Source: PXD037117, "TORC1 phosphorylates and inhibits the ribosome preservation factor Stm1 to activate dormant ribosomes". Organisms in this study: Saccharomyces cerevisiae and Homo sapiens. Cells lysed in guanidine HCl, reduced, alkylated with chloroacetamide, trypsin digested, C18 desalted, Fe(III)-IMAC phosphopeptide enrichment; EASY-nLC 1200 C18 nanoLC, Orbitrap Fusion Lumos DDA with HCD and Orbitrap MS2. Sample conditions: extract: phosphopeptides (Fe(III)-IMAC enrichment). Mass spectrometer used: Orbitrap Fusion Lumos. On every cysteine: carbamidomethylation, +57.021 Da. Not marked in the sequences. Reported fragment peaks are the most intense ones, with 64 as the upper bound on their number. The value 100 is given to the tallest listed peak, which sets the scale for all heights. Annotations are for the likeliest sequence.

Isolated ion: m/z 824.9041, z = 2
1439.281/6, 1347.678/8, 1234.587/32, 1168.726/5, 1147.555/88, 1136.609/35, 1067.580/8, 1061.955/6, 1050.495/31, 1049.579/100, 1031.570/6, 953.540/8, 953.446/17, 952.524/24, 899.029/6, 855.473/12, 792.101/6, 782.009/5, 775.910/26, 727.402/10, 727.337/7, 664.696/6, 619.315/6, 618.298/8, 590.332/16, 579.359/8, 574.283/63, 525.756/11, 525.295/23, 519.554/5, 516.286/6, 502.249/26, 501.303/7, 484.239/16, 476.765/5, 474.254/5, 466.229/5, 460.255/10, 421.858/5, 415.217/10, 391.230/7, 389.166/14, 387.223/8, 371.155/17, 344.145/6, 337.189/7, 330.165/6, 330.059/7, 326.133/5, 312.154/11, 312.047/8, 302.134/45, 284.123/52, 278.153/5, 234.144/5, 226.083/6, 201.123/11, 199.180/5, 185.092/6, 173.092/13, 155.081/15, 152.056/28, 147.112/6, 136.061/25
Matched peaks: y1 147.112, y2 278.153, y5 590.332, y8 953.446, y9 1050.495, y9 2+ 525.756, y10 1147.555, y10 2+ 574.283, y11 1234.587, y12 1347.678, b2 173.092, b3 302.134, b4 415.217, b5 502.249, y8-H3PO4 855.473, y9-H3PO4 952.524, y9-H3PO4 2+ 476.765, y10-H3PO4 1049.579, y10-H3PO4 2+ 525.295, y11-H3PO4 1136.609, b2-H2O 155.081, b3-H2O 284.123, b5-H2O 484.239, a4 387.223, a5 474.254, prec-H3PO4 2+ 775.910, internal SP 185.092, internal IS 201.123, internal EIS-H2O 312.154, internal EIS 330.165, internal PPPV 391.230, y9-H3PO4 M+1 953.540
Ranked matches: {"ATEISPPPVS[+79.9663]PSKMK": "98%"}
Modified residues: phosphorylation on S10
Chemical formula: C69H118N17O25PS
Calculated monoisotopic mass: 1647.7943 Da
Error: -0.4 ppm
Explained intensity: 74%
Neutral mass: 1647.794 Da